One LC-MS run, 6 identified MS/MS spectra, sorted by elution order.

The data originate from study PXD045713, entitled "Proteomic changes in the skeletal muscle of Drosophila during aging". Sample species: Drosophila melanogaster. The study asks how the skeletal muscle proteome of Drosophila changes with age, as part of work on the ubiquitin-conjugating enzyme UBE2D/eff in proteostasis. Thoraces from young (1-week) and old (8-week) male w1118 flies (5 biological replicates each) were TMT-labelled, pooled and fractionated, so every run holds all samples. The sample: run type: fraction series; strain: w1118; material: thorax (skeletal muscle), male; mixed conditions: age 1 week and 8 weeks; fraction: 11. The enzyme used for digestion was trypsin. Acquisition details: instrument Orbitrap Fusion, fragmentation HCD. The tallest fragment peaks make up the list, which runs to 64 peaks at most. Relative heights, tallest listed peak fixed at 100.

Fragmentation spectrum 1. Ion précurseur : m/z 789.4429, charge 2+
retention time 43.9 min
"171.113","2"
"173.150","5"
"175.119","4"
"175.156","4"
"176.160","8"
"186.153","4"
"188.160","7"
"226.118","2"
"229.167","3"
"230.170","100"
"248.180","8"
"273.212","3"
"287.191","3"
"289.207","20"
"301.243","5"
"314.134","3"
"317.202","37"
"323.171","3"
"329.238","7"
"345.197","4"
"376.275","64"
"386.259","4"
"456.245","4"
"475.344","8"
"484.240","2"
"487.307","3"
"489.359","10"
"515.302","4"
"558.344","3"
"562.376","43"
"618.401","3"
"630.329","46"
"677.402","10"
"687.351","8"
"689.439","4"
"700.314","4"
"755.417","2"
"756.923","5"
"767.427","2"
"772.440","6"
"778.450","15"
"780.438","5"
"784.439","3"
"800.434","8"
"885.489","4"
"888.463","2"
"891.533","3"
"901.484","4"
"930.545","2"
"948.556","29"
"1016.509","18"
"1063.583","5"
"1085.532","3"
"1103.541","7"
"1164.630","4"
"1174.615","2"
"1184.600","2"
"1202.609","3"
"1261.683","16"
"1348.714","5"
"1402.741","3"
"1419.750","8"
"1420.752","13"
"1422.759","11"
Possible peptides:
- [TMT6plex]-SPTDGLTDSVK[TMT6plex] (99%)
Chemical formula: C62[13C]8H118N14[15N]2O24; Share of listed intensity explained: 76%; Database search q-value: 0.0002
Explained peaks: 171.11 -> int GL; 230.17 -> cleaved tag; 289.21 -> a1; 314.13 -> int PTD; 317.20 -> b1; 376.28 -> y1; 386.26 -> a2; 475.34 -> y2; 484.24 -> int PTDGL; 487.31 -> a3; 515.30 -> b3; 562.38 -> y3; 630.33 -> b4; 677.40 -> y4; 687.35 -> b5; 772.44 -> a6; 778.45 -> y5; 780.44 -> precursor-H2O²⁺; 800.43 -> b6; 891.53 -> y6; 901.48 -> b7; 930.55 -> y7-H2O; 948.56 -> y7; 1016.51 -> b8; 1063.58 -> y8; 1085.53 -> b9-H2O; 1103.54 -> b9; 1164.63 -> y9; 1174.62 -> a10; 1184.60 -> b10-H2O; 1202.61 -> b10; 1261.68 -> y10

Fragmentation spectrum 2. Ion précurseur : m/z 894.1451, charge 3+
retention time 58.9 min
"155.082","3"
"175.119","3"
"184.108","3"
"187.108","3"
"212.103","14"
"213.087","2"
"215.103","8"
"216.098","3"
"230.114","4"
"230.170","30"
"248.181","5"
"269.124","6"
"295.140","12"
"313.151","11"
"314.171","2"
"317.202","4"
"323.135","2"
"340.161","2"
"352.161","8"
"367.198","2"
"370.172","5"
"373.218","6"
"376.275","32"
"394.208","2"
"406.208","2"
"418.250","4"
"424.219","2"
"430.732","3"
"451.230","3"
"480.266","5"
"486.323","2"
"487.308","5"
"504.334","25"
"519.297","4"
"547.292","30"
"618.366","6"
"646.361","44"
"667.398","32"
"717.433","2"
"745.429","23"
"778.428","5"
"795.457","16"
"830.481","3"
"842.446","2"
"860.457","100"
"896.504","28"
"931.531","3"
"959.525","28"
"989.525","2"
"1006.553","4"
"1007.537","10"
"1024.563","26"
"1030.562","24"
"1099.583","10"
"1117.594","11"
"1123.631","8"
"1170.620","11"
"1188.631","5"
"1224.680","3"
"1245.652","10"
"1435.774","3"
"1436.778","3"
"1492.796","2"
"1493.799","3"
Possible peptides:
- [TMT6plex]-STEVVDVASAGPNTVQTQYQK[TMT6plex] (99%)
Chemical formula: C110[13C]8H192N28[15N]2O40; Share of listed intensity explained: 93%; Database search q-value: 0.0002
Explained peaks: 155.08 -> int GP; 184.11 -> int PN-CO; 187.11 -> int VD-CO; 212.10 -> int PN; 215.10 -> int VD; 216.10 -> int NT; 230.11 -> int QT; 230.17 -> cleaved tag; 269.12 -> int GPN; 295.14 -> int PNT-H2O; 313.15 -> int PNT; 314.17 -> int VVD; 317.20 -> b1; 340.16 -> int AGPN; 370.17 -> int GPNT; 376.28 -> y1; 418.25 -> b2; 486.32 -> y2-H2O; 487.31 -> y2-NH3; 504.33 -> y2; 519.30 -> a3; 547.29 -> b3; 618.37 -> a4; 646.36 -> b4; 667.40 -> y3; 717.43 -> a5; 745.43 -> b5; 778.43 -> y4-NH3; 795.46 -> y4; 842.45 -> b6-H2O; 860.46 -> b6; 896.50 -> y5; 931.53 -> a7; 959.53 -> b7; 1006.55 -> y6-H2O; 1007.54 -> y6-NH3; 1024.56 -> y6; 1030.56 -> b8; 1099.58 -> b9-H2O; 1117.59 -> b9; 1123.63 -> y7; 1170.62 -> b10-H2O; 1188.63 -> b10; 1224.68 -> y8; 1245.65 -> b11; 1435.77 -> y10; 1436.78 -> y10 M+1; 1492.80 -> y11; 1493.80 -> y11 M+1

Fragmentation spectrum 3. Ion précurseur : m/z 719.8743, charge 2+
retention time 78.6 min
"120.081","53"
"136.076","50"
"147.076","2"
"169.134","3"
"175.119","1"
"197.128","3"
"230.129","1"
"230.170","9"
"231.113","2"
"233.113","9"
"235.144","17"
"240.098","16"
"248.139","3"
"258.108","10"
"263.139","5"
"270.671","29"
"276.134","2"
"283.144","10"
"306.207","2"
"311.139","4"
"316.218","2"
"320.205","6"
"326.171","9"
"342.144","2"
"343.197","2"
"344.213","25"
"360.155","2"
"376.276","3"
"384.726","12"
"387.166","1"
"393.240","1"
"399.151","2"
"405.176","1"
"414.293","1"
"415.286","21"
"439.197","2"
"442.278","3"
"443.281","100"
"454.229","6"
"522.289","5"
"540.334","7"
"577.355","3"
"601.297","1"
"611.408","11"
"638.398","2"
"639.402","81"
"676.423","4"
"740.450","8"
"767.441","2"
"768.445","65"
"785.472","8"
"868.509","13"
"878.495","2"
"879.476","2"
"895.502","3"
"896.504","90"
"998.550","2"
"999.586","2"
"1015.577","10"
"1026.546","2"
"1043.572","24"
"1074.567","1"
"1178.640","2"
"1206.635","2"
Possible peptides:
- [TMT6plex]-NVPVEQFYVD (99%)
Chemical formula: C64[13C]4H100N13[15N]O20; Share of listed intensity explained: 87%; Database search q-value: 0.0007
Explained peaks: 120.08 -> Imm-F; 136.08 -> Imm-Y; 169.13 -> int VP-CO; 197.13 -> int VP; 230.17 -> cleaved tag; 233.11 -> y2; 235.14 -> int YV-CO; 240.10 -> int EQ-H2O; 248.14 -> int QF-CO; 258.11 -> int EQ; 263.14 -> int YV; 276.13 -> int QF; 283.14 -> int FY-CO; 311.14 -> int FY; 316.22 -> a1; 326.17 -> int PVE; 344.21 -> b1; 387.17 -> int EQF-H2O; 405.18 -> int EQF; 415.29 -> a2; 439.20 -> int QFY; 443.28 -> b2; 454.23 -> int PVEQ; 540.33 -> b3; 601.30 -> int PVEQF; 611.41 -> a4; 639.40 -> b4; 740.45 -> a5; 768.45 -> b5; 868.51 -> a6; 878.50 -> b6-H2O; 879.48 -> b6-NH3; 896.50 -> b6; 1015.58 -> a7; 1026.55 -> b7-NH3; 1043.57 -> b7; 1178.64 -> a8; 1206.64 -> b8

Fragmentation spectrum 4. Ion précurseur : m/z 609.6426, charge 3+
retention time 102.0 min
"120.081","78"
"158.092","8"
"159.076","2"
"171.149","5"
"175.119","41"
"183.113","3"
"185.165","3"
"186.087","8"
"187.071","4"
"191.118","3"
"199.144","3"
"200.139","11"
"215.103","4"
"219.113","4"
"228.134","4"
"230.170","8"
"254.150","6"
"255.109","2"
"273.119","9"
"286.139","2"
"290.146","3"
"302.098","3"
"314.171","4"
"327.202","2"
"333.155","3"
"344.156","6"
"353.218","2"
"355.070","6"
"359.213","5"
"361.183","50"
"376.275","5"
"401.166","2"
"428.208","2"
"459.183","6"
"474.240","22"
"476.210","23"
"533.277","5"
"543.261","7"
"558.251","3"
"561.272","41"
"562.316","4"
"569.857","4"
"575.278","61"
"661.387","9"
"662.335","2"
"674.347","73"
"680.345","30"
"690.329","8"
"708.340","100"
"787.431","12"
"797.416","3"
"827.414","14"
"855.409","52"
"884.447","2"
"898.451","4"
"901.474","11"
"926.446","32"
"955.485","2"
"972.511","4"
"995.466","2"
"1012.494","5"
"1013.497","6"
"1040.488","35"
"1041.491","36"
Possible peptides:
- [TMT6plex]-EDSFFANIVVDADR (99%)
Chemical formula: C78[13C]4H124N19[15N]O27; Share of listed intensity explained: 94%; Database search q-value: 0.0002
Explained peaks: 120.08 -> Imm-F; 158.09 -> y1-NH3; 159.08 -> int DA-CO; 171.15 -> int VV-CO; 175.12 -> y1; 186.09 -> int AN; 187.07 -> int DA; 191.12 -> int FA-CO; 199.14 -> int VV; 200.14 -> int NI-CO; 215.10 -> int VD; 219.11 -> int FA; 228.13 -> int NI; 230.17 -> cleaved tag; 273.12 -> y2-NH3; 286.14 -> int VDA; 290.15 -> y2; 302.10 -> int DAD; 314.17 -> int VVD; 327.20 -> int NIV; 333.16 -> int FAN; 344.16 -> y3-NH3; 359.21 -> b1; 361.18 -> y3; 401.17 -> int VDAD; 459.18 -> y4-NH3; 474.24 -> b2; 476.21 -> y4; 533.28 -> a3; 543.26 -> b3-H2O; 558.25 -> y5-NH3; 561.27 -> b3; 575.28 -> y5; 674.35 -> y6; 680.35 -> a4; 690.33 -> b4-H2O; 708.34 -> b4; 787.43 -> y7; 827.41 -> a5; 855.41 -> b5; 884.45 -> y8-NH3; 898.45 -> a6; 901.47 -> y8; 926.45 -> b6; 955.49 -> y9-NH3; 972.51 -> y9; 1012.49 -> a7; 1013.50 -> a7 M+1; 1040.49 -> b7; 1041.49 -> b7 M+1

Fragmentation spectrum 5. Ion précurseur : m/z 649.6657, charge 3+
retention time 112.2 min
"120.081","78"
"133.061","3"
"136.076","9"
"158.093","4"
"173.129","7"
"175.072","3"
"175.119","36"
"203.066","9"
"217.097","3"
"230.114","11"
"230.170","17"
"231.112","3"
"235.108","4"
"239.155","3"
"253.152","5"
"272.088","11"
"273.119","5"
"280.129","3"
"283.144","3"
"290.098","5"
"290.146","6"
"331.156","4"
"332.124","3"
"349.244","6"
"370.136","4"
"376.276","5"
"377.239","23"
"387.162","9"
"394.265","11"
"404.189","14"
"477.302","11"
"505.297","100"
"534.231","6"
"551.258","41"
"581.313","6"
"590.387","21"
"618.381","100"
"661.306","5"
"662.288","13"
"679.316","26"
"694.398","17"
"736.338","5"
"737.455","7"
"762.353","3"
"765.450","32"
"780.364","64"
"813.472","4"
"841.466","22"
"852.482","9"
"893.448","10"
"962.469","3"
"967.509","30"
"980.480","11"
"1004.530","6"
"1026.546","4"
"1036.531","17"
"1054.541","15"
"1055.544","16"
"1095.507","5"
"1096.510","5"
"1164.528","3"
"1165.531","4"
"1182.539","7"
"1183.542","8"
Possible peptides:
- [TMT6plex]-FQLFSDSLTQFNDR (99%)
Chemical formula: C85[13C]4H132N21[15N]O27; Share of listed intensity explained: 87%; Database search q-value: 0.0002
Explained peaks: 120.08 -> Imm-F; 158.09 -> y1-NH3; 175.07 -> int SD-CO; 175.12 -> y1; 203.07 -> int SD; 217.10 -> int FS-H2O; 230.11 -> int TQ; 230.17 -> cleaved tag; 235.11 -> int FS; 272.09 -> int SDS-H2O; 273.12 -> y2-NH3; 290.10 -> int SDS; 290.15 -> y2; 331.16 -> y5-H2O²⁺; 349.24 -> a1; 377.24 -> b1; 387.16 -> y3-NH3; 404.19 -> y3; 477.30 -> a2; 505.30 -> b2; 534.23 -> y4-NH3; 551.26 -> y4; 590.39 -> a3; 618.38 -> b3; 661.31 -> y5-H2O; 662.29 -> y5-NH3; 679.32 -> y5; 737.46 -> a4; 762.35 -> y6-H2O; 765.45 -> b4; 780.36 -> y6; 852.48 -> b5; 893.45 -> y7; 962.47 -> y8-H2O; 967.51 -> b6; 980.48 -> y8; 1026.55 -> a7; 1036.53 -> b7-H2O; 1054.54 -> b7; 1055.54 -> b7 M+1; 1095.51 -> y9; 1096.51 -> y9 M+1; 1164.53 -> y10-H2O; 1165.53 -> y10-H2O M+1; 1182.54 -> y10; 1183.54 -> y10 M+1

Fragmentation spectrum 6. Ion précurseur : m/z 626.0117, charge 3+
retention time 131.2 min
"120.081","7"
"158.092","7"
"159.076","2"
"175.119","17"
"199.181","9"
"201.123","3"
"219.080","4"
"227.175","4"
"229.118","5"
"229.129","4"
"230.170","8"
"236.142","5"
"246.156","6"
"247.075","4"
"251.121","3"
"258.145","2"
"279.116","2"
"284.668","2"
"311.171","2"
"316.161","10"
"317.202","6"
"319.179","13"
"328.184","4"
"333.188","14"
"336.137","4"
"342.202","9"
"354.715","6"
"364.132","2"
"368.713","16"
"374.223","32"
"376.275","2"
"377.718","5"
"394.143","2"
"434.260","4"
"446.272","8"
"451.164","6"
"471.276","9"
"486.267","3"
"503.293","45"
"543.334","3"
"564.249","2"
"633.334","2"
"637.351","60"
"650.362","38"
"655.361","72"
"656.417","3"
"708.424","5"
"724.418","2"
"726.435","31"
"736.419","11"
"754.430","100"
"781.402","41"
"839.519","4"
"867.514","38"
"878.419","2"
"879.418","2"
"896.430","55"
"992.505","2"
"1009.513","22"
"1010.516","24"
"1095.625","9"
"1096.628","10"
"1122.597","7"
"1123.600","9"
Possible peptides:
- [TMT6plex]-SGPPSVLIDMFGISAR (99%)
Chemical formula: C81[13C]4H139N20[15N]O24S; Share of listed intensity explained: 90%; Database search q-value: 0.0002
Explained peaks: 120.08 -> Imm-F; 158.09 -> y1-NH3; 159.08 -> int SA; 175.12 -> y1; 199.18 -> int LI-CO; 201.12 -> int IS; 219.08 -> int DM-CO; 227.18 -> int LI; 229.12 -> int ID; 229.13 -> y2-NH3; 230.17 -> cleaved tag; 246.16 -> y2; 247.08 -> int DM; 251.12 -> int MF-CO; 258.15 -> int GIS; 279.12 -> int MF; 316.16 -> y3-NH3; 317.20 -> b1; 333.19 -> y3; 336.14 -> int MFG; 342.20 -> int LID; 374.22 -> b2; 394.14 -> int DMF; 446.27 -> y4; 451.16 -> int DMFG; 471.28 -> b3; 486.27 -> y5-NH3; 503.29 -> y5; 633.33 -> y6-NH3; 637.35 -> b5-H2O; 650.36 -> y6; 655.36 -> b5; 726.44 -> a6; 736.42 -> b6-H2O; 754.43 -> b6; 781.40 -> y7; 839.52 -> a7; 867.51 -> b7; 878.42 -> y8-H2O; 896.43 -> y8; 1009.51 -> y9; 1010.52 -> y9 M+1; 1095.63 -> b9; 1096.63 -> b9 M+1; 1122.60 -> y10; 1123.60 -> y10 M+1